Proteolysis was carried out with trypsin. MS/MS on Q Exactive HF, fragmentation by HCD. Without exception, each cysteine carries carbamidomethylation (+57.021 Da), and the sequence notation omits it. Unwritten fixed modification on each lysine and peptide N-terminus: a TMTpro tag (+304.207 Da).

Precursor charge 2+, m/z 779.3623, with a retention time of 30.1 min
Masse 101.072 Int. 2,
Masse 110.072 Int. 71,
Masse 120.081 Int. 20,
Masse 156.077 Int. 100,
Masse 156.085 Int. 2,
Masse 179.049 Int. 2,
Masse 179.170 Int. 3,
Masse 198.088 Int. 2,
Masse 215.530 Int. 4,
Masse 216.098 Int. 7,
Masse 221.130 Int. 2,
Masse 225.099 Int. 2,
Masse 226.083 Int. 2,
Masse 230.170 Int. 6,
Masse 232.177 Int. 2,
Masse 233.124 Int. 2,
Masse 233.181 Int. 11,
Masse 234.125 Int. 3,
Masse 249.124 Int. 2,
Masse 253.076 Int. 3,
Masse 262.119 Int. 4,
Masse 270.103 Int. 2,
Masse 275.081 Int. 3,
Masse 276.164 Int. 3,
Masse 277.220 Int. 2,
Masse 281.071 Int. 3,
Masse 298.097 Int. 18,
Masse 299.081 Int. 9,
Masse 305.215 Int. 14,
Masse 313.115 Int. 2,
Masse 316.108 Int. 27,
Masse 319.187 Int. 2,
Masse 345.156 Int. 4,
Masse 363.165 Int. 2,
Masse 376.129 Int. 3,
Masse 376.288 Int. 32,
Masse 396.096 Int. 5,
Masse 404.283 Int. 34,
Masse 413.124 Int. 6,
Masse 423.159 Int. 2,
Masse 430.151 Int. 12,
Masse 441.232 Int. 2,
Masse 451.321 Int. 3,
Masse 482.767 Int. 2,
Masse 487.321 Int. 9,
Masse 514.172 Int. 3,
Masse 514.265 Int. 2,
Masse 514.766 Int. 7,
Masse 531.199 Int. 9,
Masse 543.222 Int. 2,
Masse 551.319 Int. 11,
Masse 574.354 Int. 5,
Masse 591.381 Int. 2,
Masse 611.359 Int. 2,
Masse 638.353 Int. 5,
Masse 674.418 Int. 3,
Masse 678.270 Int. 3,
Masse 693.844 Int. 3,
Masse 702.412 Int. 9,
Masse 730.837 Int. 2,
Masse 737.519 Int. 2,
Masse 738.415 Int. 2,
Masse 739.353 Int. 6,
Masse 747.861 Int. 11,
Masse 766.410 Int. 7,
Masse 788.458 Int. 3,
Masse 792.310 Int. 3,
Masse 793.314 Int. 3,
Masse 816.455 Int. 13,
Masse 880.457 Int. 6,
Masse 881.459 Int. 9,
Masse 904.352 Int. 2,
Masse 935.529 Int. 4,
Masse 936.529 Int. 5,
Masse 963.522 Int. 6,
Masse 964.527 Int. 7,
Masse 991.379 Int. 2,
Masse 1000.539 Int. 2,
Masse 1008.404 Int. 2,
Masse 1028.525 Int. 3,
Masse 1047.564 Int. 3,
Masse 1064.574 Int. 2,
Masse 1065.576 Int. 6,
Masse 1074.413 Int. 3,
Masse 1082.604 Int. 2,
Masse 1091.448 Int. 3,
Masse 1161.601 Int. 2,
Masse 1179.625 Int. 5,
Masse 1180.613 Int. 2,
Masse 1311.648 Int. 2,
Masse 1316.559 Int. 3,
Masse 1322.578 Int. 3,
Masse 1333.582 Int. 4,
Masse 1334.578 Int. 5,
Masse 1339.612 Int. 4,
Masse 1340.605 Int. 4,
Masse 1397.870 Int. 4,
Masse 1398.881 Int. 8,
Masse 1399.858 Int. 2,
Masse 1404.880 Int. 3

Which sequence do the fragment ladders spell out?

The precursor at m/z 779.3623 with charge 2+ has a neutral mass of 1556.710 Da.

y ladder from the C-terminus, baseline water + proton = 19.018:
y1 156.077: +137.059 = H
y2 316.108: +160.031 = C(+57.02)
y3 430.151: +114.043 = N
y4 531.199: +101.048 = T
y5 678.270: +147.071 = F
y6 792.310: +114.040 = N
What remains between the final y ion and the whole peptide (MH+)? 765.41 = an unresolved gap

b ions in order from the N-terminus, measured from a proton (1.007):
b1 404.283: +403.276 = V with the terminal +304.21
b2 551.319: +147.036 = M(+15.99)
b3 638.353: +87.034 = S
b4 766.410: +128.057 = Q
b5 880.457: +114.047 = N

The matched sequence, VM[+15.9949]SQNFTNCH, has a theoretical mass of 1556.704 Da.

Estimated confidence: very high
Peak assignments: immonium Q at 101.072 | immonium H at 110.072 | immonium F at 120.081 | y1+ at 156.077 | int SQ-H2O at 198.088 | int SQ at 216.098 | int FT-CO at 221.130 | int NF-CO at 234.125 | int FT at 249.124 | int NF at 262.119 | int NC at 275.081 | y2-H2O+ at 298.097 | whole tag at 305.215 | y2+ at 316.108 | int NFT-H2O at 345.156 | int NFT at 363.165 | int TNC at 376.129 | a1+ at 376.288 | b1+ at 404.283 | y3-NH3+ at 413.124 | y3+ at 430.151 | b2-CH4SO+ at 487.321 | y4-NH3+ at 514.172 | y4+ at 531.199 | b2+ at 551.319 | b3-CH4SO+ at 574.354 | b3+ at 638.353 | y5+ at 678.270 | b4-CH4SO+ at 702.412 | a4+ at 738.415 | b4+ at 766.410 | y6+ at 792.310 | b5-CH4SO+ at 816.455 | b5+ at 880.457 | b6-CH4SO+ at 963.522 | b7-CH4SO+ at 1064.574